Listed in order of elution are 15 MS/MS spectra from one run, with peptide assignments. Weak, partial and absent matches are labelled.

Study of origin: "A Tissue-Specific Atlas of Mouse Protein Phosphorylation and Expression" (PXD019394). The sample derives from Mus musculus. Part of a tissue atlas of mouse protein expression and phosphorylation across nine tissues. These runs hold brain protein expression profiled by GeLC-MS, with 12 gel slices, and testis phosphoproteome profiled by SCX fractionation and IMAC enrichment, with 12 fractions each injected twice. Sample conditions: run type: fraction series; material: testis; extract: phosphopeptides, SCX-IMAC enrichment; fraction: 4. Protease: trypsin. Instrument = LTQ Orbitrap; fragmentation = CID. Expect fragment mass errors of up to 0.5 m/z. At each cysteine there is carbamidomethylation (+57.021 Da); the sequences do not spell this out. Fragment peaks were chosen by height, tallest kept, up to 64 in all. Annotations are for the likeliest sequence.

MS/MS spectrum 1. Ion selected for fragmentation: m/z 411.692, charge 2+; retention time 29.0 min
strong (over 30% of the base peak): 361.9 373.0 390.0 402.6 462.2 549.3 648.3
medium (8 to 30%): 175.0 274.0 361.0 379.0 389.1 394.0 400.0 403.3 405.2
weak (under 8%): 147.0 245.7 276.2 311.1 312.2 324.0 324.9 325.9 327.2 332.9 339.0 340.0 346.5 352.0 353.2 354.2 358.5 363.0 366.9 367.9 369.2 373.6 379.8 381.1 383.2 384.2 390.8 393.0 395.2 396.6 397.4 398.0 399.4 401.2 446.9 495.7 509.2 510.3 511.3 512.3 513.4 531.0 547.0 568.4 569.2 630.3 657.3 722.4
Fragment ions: 147.0 [a1], 175.0 [b1 or y1], 274.0 [b2], 276.2 [y2], 361.0 [b3], 400.0 [b4-H2O], 402.6 [precursor-H2O(2+)], 405.2 [y3], 462.2 [y4], 549.3 [y5], 648.3 [y6]
Ranked matches: {"[+43.0058]-MVSGETR": "highly likely, 85%"}
Modifications: carbamylation on the N-terminus
Molecular formula: C31H55N11O13S
Theoretical neutral mass: 821.3702 Da
Cleavages seen: 5 of 6
Order taken from the database: T6-R7

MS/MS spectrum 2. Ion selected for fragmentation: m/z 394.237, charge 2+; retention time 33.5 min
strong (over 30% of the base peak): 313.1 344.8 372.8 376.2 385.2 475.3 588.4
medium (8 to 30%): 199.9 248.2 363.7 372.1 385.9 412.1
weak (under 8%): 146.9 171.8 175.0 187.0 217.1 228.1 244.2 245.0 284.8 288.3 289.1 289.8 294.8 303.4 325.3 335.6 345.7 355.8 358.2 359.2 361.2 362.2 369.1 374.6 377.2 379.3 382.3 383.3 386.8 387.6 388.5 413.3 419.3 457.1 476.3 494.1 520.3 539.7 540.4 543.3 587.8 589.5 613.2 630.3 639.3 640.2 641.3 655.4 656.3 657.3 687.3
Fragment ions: 199.9 [b2], 248.2 [y2], 313.1 [b3], 358.2 [y3-H2O], 376.2 [y3], 377.2 [y3 isotope], 385.2 [precursor-H2O(2+)], 412.1 [b4], 413.3 [b4 isotope], 475.3 [y4], 476.3 [y4 isotope], 588.4 [y5], 589.5 [y5 isotope], 641.3 [b6]
Ranked matches: {"[+43.0058]-GVLVQTK": "highly likely, 90%"}
Modifications: carbamylation on the N-terminus
Molecular formula: C34H62N10O11
Theoretical neutral mass: 786.4600 Da
Cleavages seen: 5 of 6
Order taken from the database: G1-V2

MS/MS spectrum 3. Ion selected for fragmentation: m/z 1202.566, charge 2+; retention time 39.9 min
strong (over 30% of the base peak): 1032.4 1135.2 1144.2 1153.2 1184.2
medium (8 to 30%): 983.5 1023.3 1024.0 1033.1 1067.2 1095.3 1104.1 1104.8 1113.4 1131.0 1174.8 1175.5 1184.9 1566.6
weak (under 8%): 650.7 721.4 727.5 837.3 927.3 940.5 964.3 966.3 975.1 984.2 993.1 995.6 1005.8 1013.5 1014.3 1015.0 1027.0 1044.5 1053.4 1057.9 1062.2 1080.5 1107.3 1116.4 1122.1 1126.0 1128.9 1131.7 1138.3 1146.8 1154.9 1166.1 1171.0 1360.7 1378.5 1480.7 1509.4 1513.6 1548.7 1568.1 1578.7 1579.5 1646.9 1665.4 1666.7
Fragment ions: 727.5 [y7], 837.3 [b8], 927.3 [b10-H3PO4], 940.5 [y18(2+)], 983.5 [y20-H3PO4(2+)], 1032.4 [y20(2+)], 1067.2 [y21-H3PO4(2+)], 1153.2 [precursor-H3PO4(2+)], 1360.7 [y13-H2O], 1548.7 [y15-H2O], 1566.6 [y15], 1578.7 [b16-H3PO4], 1579.5 [b16-H3PO4 isotope]
Ranked matches: {"ATS[+79.9663]PSTLVSTGPSSRS[+79.9663]PATTLPK via the M+1 peak": "more likely than not, 65%", "ATS[+79.9663]PSTLVSTGPS[+79.9663]SRSPATTLPK via the M+1 peak": "less likely, 10%", "ATS[+79.9663]PSTLVSTGPSS[+79.9663]RSPATTLPK via the M+1 peak": "less likely, 10%"}
Positional isomers that this scan does not fully resolve.

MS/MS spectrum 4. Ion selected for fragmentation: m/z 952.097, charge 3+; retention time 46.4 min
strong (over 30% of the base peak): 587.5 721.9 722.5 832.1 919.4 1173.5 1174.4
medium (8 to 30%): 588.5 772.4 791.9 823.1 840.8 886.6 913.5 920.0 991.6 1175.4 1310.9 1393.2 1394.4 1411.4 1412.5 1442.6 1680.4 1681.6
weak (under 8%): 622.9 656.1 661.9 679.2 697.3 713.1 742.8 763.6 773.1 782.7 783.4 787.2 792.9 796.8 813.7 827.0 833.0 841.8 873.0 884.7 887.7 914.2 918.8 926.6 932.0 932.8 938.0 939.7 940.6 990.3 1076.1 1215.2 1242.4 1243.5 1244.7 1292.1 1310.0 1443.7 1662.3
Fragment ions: 587.5 [y10(2+)], 622.9 [y11(2+)], 721.9 [y13(2+)], 772.4 [y14(2+)], 791.9 [b16-H3PO4(2+)], 832.1 [b16-H2O(2+) or b16-NH3(2+)], 840.8 [b16(2+)], 919.4 [precursor-H3PO4(3+)], 938.0 [b18(2+)], 1173.5 [y10], 1174.4 [y10 isotope], 1242.4 [b24-H3PO4(2+)], 1411.4 [b13], 1412.5 [b13 isotope], 1442.6 [y13], 1443.7 [y13 isotope], 1680.4 [b16], 1681.6 [b16 isotope]
Ranked matches: {"S[+79.9663]PLLSASHS[+79.9663]GNVTPTAPPYLQESSPR via the M+1 peak": "less likely, 15%", "S[+79.9663]PLLS[+79.9663]ASHSGNVTPTAPPYLQESSPR via the M+1 peak": "less likely, 15%", "S[+79.9663]PLLSAS[+79.9663]HSGNVTPTAPPYLQESSPR via the M+1 peak": "less likely, 15%", "SPLLS[+79.9663]ASHS[+79.9663]GNVTPTAPPYLQESSPR via the M+1 peak": "less likely, 10%"}
Positional isomers that this scan does not fully resolve.

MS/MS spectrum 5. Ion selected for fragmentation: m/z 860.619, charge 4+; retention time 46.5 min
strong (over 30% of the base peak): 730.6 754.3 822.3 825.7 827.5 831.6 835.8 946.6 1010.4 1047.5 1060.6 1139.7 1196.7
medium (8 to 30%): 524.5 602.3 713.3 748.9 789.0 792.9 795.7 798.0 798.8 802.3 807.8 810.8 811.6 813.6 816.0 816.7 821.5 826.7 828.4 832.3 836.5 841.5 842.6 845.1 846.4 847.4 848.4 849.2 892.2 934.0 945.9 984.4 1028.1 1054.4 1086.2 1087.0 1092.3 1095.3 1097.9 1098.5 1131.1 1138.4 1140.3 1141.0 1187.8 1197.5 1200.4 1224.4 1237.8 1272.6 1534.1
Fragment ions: 524.5 [y9(2+)], 602.3 [y5], 730.6 [y6], 835.8 [precursor-H3PO4(4+)], 841.5 [y7-H2O], 849.2 [b8], 945.9 [b17(2+)], 946.6 [y8], 1010.4 [b18(2+)], 1047.5 [y9], 1092.3 [b10], 1131.1 [b21-H2O(2+)], 1140.3 [b21(2+)], 1196.7 [b22(2+)], 1534.1 [b28(2+)]
Ranked matches: {"SAGS[+79.9663]PS[+79.9663]SDQDEKQLGQDESTAITSEQNDILK via the M+1 peak": "less likely, 30%", "SAGS[+79.9663]PSS[+79.9663]DQDEKQLGQDESTAITSEQNDILK via the M+1 peak": "less likely, 25%", "S[+79.9663]AGS[+79.9663]PSSDQDEKQLGQDESTAITSEQNDILK via the M+1 peak": "less likely, 20%", "SAGSPS[+79.9663]S[+79.9663]DQDEKQLGQDESTAITSEQNDILK via the M+1 peak": "less likely, 5%"}
Positional isomers that this scan does not fully resolve.

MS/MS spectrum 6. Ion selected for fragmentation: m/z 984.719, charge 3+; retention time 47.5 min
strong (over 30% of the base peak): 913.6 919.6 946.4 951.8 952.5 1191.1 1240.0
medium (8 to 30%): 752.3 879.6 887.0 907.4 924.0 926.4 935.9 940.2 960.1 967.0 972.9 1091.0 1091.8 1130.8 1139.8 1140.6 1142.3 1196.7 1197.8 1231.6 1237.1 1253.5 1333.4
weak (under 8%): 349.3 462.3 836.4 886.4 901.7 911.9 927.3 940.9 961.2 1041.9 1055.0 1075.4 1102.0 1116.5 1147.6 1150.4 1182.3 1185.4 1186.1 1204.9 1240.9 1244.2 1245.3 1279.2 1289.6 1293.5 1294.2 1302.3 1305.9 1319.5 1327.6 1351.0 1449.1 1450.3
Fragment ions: 349.3 [y3], 462.3 [y4], 752.3 [b14(2+)], 919.6 [b16(2+)], 952.5 [precursor-H3PO4(3+)], 1091.0 [y18-H3PO4(2+)], 1130.8 [y18-H2O(2+)], 1139.8 [y18(2+)], 1147.6 [y19-H3PO4(2+)], 1191.1 [y20-H3PO4(2+)], 1196.7 [y19(2+)], 1237.1 [b21-H2O(2+)], 1240.0 [y20(2+)], 1253.5 [b22-H3PO4(2+)], 1293.5 [b22-H2O(2+)], 1327.6 [y23-H3PO4(2+)], 1333.4 [y22(2+)]
Ranked matches: {"LSSSVSLGNNHEYDS[+79.9663]S[+79.9663]DT[+79.9663]DEIIAMK": "more likely than not, 65%", "LSSSVSLGNNHEY[+79.9663]DS[+79.9663]S[+79.9663]DTDEIIAMK": "less likely, 10%", "LSSSVSLGNNHEY[+79.9663]DS[+79.9663]SDT[+79.9663]DEIIAMK": "less likely, 10%", "LSSSVSLGNNHEY[+79.9663]DSS[+79.9663]DT[+79.9663]DEIIAMK": "less likely, 5%"}
Positional isomers that this scan does not fully resolve.

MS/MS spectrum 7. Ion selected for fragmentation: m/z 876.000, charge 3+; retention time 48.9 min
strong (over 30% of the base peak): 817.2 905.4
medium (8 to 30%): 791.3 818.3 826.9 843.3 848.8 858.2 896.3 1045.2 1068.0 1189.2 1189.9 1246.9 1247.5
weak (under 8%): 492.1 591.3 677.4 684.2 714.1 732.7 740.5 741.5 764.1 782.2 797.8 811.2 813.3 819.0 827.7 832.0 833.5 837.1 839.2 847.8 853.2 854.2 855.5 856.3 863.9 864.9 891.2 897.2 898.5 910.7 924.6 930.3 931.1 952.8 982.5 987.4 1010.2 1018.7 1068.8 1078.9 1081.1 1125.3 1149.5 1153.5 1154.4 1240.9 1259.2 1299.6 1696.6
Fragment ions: 492.1 [y5], 591.3 [y6], 684.2 [b12(2+)], 791.3 [b14(2+)], 817.2 [y8], 818.3 [y8 isotope], 848.8 [b15(2+)], 896.3 [b16-H2O(2+)], 905.4 [b16(2+)], 930.3 [y9], 931.1 [y9 isotope], 1045.2 [y10], 1068.0 [b19(2+)], 1125.3 [b20(2+)], 1189.9 [b22(2+)], 1246.9 [b23(2+)], 1696.6 [b15]
Ranked matches: {"FSEMMDHMGGDEDVDLPEVDGADD": "highly likely, 90%"}
Modifications: none
Molecular formula: C106H156N26O46S3
Theoretical neutral mass: 2624.9829 Da
Cleavages seen: 9 of 23
Order taken from the database: F1-E12, D13-V14, P17-E18, G21-A22

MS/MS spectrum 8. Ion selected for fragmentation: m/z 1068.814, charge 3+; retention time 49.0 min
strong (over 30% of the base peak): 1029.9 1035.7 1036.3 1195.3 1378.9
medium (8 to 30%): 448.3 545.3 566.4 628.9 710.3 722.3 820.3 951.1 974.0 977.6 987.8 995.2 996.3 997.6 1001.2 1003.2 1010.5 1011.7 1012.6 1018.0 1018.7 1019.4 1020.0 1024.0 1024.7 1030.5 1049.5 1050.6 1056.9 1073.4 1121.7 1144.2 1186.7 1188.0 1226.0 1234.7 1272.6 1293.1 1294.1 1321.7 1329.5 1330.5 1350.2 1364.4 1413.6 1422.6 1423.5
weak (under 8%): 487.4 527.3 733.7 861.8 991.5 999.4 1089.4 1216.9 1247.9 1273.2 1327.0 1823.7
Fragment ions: 487.4 [b6-H2O], 566.4 [y5], 628.9 [y11(2+)], 820.3 [y7], 977.6 [y29(3+)], 991.5 [y10-H3PO4], 1035.7 [precursor-H3PO4(3+)], 1049.5 [b12], 1089.4 [y10], 1121.7 [y21(2+)], 1195.3 [y22(2+)], 1272.6 [y25-H3PO4(2+)], 1293.1 [y24(2+)], 1321.7 [y25(2+)], 1350.2 [y26(2+)], 1378.9 [y27(2+)], 1422.6 [y28(2+)]
Ranked matches: {"ADSSSGGGPVFSSTGILEQGLS[+79.9663]PGDSS[+79.9663]PPKPK via the M+1 peak": "more likely than not, 65%", "ADSSSGGGPVFSSTGILEQGLS[+79.9663]PGDS[+79.9663]SPPKPK via the M+1 peak": "less likely, 10%", "ADSSSGGGPVFSS[+79.9663]TGILEQGLSPGDSS[+79.9663]PPKPK via the M+1 peak": "less likely, 10%"}
Positional isomers that this scan does not fully resolve.

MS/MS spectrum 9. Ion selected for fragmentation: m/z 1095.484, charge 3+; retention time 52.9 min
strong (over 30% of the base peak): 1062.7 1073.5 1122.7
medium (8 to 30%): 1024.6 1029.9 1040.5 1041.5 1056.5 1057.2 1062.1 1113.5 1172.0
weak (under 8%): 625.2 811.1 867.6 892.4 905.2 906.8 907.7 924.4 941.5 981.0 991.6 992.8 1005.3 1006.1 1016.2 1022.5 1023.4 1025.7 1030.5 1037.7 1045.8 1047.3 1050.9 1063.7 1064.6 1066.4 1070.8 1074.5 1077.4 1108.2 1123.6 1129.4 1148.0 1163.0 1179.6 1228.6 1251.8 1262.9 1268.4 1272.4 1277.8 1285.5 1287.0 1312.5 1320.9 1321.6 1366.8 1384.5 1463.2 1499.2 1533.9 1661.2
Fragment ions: 924.4 [b9-NH3], 941.5 [b9], 981.0 [y17(2+)], 1022.5 [b10-H2O], 1030.5 [y18(2+)], 1040.5 [b10], 1041.5 [b10 isotope], 1062.7 [precursor-H3PO4(3+)], 1073.5 [y20-H3PO4(2+) or y19(2+)], 1113.5 [y20-H2O(2+)], 1122.7 [y20(2+)], 1172.0 [y21(2+)], 1179.6 [y22-H3PO4(2+)], 1228.6 [y22(2+)], 1268.4 [y11]
Ranked matches: {"SPTDEIANLVPSVQYSDKAS[+79.9663]LGSDDS[+79.9663]TQAK via the M+1 peak": "less likely, 25%", "SPTDEIANLVPSVQYSDKASLGS[+79.9663]DDS[+79.9663]TQAK via the M+1 peak": "less likely, 15%", "SPTDEIANLVPSVQYSDKAS[+79.9663]LGS[+79.9663]DDSTQAK via the M+1 peak": "less likely, 15%", "SPTDEIANLVPSVQYSDKAS[+79.9663]LGSDDST[+79.9663]QAK via the M+1 peak": "less likely, 10%"}
Positional isomers that this scan does not fully resolve.

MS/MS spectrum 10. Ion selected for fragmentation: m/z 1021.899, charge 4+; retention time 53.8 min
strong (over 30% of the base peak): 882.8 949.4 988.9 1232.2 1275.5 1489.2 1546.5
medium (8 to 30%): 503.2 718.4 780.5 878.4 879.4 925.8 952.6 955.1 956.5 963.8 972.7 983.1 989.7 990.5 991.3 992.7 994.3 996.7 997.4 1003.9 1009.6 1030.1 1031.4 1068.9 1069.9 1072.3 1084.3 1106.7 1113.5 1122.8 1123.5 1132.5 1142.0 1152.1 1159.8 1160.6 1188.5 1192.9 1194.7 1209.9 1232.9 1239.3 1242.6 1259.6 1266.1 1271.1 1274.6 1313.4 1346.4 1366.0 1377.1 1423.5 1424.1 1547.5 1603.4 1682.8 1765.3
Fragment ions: 503.2 [y4], 718.4 [y6], 878.4 [y7], 879.4 [y7 isotope], 882.8 [b16(2+)], 956.5 [b17(2+)], 991.3 [y8], 1003.9 [b18-H2O(2+)], 1030.1 [y17(2+)], 1106.7 [y9], 1159.8 [y29(3+) or y19(2+)], 1366.0 [b24(2+)], 1423.5 [b25(2+)], 1489.2 [b26(2+)], 1546.5 [b27(2+)], 1603.4 [b28(2+) or y27-NH3(2+)]
Ranked matches: {"AAEPAS[+79.9663]S[+79.9663]SDTDDDDNLFLTQHDPQDMDLCSQLENK via the M+2 peak": "less likely, 15%", "AAEPAS[+79.9663]SS[+79.9663]DTDDDDNLFLTQHDPQDMDLCSQLENK via the M+2 peak": "less likely, 15%", "AAEPASS[+79.9663]S[+79.9663]DTDDDDNLFLTQHDPQDMDLCSQLENK via the M+2 peak": "less likely, 15%", "AAEPAS[+79.9663]SSDT[+79.9663]DDDDNLFLTQHDPQDMDLCSQLENK via the M+2 peak": "less likely, 10%"}
Positional isomers that this scan does not fully resolve.

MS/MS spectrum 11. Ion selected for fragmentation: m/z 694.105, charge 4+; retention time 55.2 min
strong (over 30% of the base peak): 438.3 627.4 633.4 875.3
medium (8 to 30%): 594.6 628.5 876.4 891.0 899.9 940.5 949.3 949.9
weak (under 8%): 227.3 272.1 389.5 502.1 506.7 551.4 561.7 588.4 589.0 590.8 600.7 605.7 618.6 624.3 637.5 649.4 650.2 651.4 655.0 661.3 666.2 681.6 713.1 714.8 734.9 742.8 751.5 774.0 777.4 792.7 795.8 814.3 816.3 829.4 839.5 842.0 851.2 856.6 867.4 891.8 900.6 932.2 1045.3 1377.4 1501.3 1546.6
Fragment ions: 438.3 [y7(2+)], 551.4 [y5-H3PO4], 627.4 [b12(2+)], 649.4 [y5], 661.3 [b6], 777.4 [y7-H3PO4], 875.3 [y7], 876.4 [y7 isotope], 891.0 [b17-H2O(2+)], 899.9 [b17(2+)], 900.6 [b18-H3PO4(2+)], 940.5 [b18-H2O(2+)], 949.3 [b19-H3PO4(2+)], 949.9 [b18(2+)]
Ranked matches: {"GILIS[+79.9663]PAKSPPIDLTQSVPEPLS[+79.9663]PR via the M+1 peak": "more likely than not, 65%", "GILISPAKS[+79.9663]PPIDLTQSVPEPLS[+79.9663]PR via the M+1 peak": "less likely, 20%"}
Positional isomers that this scan does not fully resolve.

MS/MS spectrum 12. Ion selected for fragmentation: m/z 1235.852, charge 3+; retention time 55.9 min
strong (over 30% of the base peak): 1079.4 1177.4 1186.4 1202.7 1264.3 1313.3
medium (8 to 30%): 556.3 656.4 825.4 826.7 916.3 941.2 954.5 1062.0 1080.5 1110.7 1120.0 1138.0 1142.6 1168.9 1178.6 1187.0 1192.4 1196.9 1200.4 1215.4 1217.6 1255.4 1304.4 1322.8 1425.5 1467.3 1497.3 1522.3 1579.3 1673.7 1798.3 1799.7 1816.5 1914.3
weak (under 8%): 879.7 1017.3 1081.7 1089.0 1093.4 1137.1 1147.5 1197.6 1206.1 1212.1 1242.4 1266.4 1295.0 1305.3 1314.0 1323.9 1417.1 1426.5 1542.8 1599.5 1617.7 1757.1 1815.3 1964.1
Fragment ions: 556.3 [b9(2+)], 656.4 [y6], 879.7 [y17(2+)], 1017.3 [y19(2+)], 1079.4 [y10], 1080.5 [y10 isotope], 1093.4 [b9-H2O], 1110.7 [y21(2+)], 1142.6 [b20-H3PO4(2+)], 1186.4 [b21-H3PO4(2+)], 1202.7 [precursor-H3PO4(3+)], 1264.3 [b23-H3PO4(2+)], 1313.3 [b23(2+)], 1425.5 [b25(2+)], 1798.3 [b15]
Ranked matches: {"S[+79.9663]AFKLDS[+79.9663]DSDEEDAQFFSMASGVPQTPAPEPSR via the M+2 peak": "less likely, 30%", "S[+79.9663]AFKLDSDS[+79.9663]DEEDAQFFSMASGVPQTPAPEPSR via the M+2 peak": "less likely, 25%", "SAFKLDS[+79.9663]DS[+79.9663]DEEDAQFFSMASGVPQTPAPEPSR via the M+2 peak": "less likely, 20%", "S[+79.9663]AFKLDSDSDEEDAQFFS[+79.9663]MASGVPQTPAPEPSR via the M+2 peak": "less likely, 10%"}
Positional isomers that this scan does not fully resolve.

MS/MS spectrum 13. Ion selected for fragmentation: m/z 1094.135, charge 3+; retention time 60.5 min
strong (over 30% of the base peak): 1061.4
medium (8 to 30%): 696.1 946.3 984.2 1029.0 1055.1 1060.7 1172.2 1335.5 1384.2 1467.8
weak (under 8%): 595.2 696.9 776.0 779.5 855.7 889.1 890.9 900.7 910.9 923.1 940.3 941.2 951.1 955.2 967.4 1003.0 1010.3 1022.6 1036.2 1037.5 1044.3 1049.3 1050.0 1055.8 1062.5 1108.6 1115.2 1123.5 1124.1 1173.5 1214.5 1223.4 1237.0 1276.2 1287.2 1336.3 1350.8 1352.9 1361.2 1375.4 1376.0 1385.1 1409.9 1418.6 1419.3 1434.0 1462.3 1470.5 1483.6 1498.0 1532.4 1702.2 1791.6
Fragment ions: 696.1 [y13(2+)], 779.5 [y14(2+)], 946.3 [y26-H3PO4(3+)], 984.2 [y27-H3PO4(3+)], 1061.4 [precursor-H3PO4(3+)], 1123.5 [y21-H3PO4(2+)], 1172.2 [y21(2+)], 1335.5 [y24(2+) or y25-H3PO4(2+)], 1361.2 [b25-H3PO4(2+)], 1384.2 [y25(2+)], 1418.6 [y26-H3PO4(2+)], 1467.8 [y26(2+)], 1791.6 [b16-H3PO4]
Ranked matches: {"TMIS[+79.9663]PPQTPENADEMS[+79.9663]PDAFLASVEKDAK via the M+1 peak": "more likely than not, 80%", "TMIS[+79.9663]PPQTPENADEMSPDAFLAS[+79.9663]VEKDAK via the M+1 peak": "less likely, 15%"}
Positional isomers that this scan does not fully resolve.

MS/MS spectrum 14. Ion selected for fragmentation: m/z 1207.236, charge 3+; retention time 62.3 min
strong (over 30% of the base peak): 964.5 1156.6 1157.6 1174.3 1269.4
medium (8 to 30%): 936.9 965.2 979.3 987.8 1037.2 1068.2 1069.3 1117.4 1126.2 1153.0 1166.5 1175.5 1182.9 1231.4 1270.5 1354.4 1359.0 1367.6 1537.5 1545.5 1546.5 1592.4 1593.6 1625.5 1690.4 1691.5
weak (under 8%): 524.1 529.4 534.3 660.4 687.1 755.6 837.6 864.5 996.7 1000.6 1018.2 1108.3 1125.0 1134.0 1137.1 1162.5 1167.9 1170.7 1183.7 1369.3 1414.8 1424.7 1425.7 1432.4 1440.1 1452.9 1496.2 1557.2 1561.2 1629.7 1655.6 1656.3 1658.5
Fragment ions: 964.5 [y18(2+)], 979.3 [b17(2+)], 987.8 [b18-H3PO4(2+)], 1037.2 [b18(2+)], 1126.2 [b20-H3PO4(2+)], 1156.6 [y11], 1157.6 [y11 isotope], 1174.3 [precursor-H3PO4(3+)], 1182.9 [b21-H3PO4(2+)], 1231.4 [b21(2+) or b22-H3PO4(2+)], 1269.4 [y12], 1270.5 [y12 isotope], 1354.4 [y25(2+) or b24-H3PO4(2+)], 1440.1 [b26-H3PO4(2+)], 1496.2 [b27-H3PO4(2+)], 1545.5 [y14 or b28-H3PO4(2+)], 1592.4 [b14-H3PO4], 1593.6 [b14-H3PO4 isotope], 1690.4 [b14], 1691.5 [b14 isotope]
Ranked matches: {"S[+79.9663]EEDKQLANS[+79.9663]LESVGPIDYILPSCGIIVSAPR via the M+2 peak": "about even, 60%", "S[+79.9663]EEDKQLANSLES[+79.9663]VGPIDYILPSCGIIVSAPR via the M+2 peak": "less likely, 15%", "SEEDKQLANS[+79.9663]LES[+79.9663]VGPIDYILPSCGIIVSAPR via the M+2 peak": "less likely, 5%"}
Positional isomers that this scan does not fully resolve.

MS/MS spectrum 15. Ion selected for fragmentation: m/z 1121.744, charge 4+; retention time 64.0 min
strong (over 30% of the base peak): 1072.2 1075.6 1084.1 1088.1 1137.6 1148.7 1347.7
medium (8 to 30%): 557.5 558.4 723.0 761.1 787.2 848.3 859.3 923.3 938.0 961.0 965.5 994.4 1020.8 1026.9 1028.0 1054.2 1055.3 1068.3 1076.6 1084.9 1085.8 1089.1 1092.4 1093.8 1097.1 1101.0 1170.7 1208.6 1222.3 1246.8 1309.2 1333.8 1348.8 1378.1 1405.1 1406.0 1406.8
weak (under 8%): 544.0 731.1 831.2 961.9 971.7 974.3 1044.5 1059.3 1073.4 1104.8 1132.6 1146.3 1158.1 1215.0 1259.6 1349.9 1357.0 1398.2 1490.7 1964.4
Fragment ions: 558.4 [y5 or b5], 761.1 [y14(2+)], 859.3 [b8], 923.3 [y8], 938.0 [y25(3+)], 1044.5 [a10], 1055.3 [b10-NH3], 1072.2 [b10], 1073.4 [b10 isotope], 1075.6 [y20-NH3(2+) or y20-H2O(2+)], 1084.1 [y20(2+)], 1097.1 [precursor-H3PO4(4+)], 1137.6 [y30(3+)], 1148.7 [y21(2+)], 1158.1 [b21-H3PO4(2+)], 1170.7 [y31(3+)], 1208.6 [y32(3+)], 1222.3 [y22(2+)], 1309.2 [y35(3+)], 1333.8 [y12-NH3], 1406.0 [y25(2+)]
Ranked matches: {"VSEQNDADNVS[+79.9663]VM[+15.9949]SVS[+79.9663]SNFEPFATDDLGNTVIHLDQALAR via the M+2 peak": "less likely, 15%", "VSEQNDADNVS[+79.9663]VM[+15.9949]SVSS[+79.9663]NFEPFATDDLGNTVIHLDQALAR via the M+2 peak": "less likely, 15%", "VSEQNDADN[+0.9840]VSVM[+15.9949]S[+79.9663]VS[+79.9663]SNFEPFATDDLGNTVIHLDQALAR via the M+1 peak": "less likely, 10%", "VSEQNDADNVSVM[+15.9949]S[+79.9663]VS[+79.9663]SNFEPFATDDLGNTVIHLDQALAR via the M+2 peak": "less likely, 10%"}